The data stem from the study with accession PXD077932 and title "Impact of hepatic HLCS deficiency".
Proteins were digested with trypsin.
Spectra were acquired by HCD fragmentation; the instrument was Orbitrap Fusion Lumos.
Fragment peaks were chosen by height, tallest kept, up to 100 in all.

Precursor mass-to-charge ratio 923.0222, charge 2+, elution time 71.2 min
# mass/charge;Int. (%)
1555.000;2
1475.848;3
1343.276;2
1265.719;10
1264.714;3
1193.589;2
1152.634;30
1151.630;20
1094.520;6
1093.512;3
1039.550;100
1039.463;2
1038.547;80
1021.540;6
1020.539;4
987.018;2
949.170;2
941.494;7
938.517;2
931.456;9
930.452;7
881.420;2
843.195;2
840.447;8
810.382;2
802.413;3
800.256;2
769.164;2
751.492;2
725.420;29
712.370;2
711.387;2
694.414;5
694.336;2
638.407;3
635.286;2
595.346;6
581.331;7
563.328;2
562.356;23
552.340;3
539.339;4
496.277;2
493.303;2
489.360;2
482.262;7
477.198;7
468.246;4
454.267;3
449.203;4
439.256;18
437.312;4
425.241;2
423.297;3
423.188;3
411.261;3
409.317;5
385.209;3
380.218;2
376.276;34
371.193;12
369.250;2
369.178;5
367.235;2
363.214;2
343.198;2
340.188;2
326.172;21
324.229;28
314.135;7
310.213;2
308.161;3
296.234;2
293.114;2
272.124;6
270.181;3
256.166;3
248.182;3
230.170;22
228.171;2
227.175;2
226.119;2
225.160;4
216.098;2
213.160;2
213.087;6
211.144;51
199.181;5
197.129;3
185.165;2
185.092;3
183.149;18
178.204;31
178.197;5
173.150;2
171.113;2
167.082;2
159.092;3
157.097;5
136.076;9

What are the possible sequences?
1) VGVDPLIIPTDYWK[TMT6plex] - very high, 99%

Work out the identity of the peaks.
{"imm(Y)": 136.08, "b2": 157.10, "imm(W)": 159.09, "a3": 228.17, "whole tag": 230.17, "b3": 256.17, "int GVD": 272.12, "int PTD": 314.14, "int PLI": 324.23, "int DPL": 326.17, "a4": 343.20, "int GVDP": 369.18, "b4": 371.19, "y1": 376.28, "int VDPL": 425.24, "int PLII": 437.31, "int DPLI": 439.26, "b5": 468.25, "int PTDY": 477.20, "y2": 562.36, "b6": 581.33, "b7": 694.41, "y3": 725.42, "y4": 840.45, "y5": 941.49, "y6-H2O": 1020.54, "y6": 1038.55, "y6 isotope": 1039.55, "y7": 1151.63, "y8": 1264.71}

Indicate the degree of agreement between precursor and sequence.
Error +0.6 ppm vs. calculated m/z 923.0216.

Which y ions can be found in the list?
y1, y2, y3, y4, y5, y6, y7 and y8.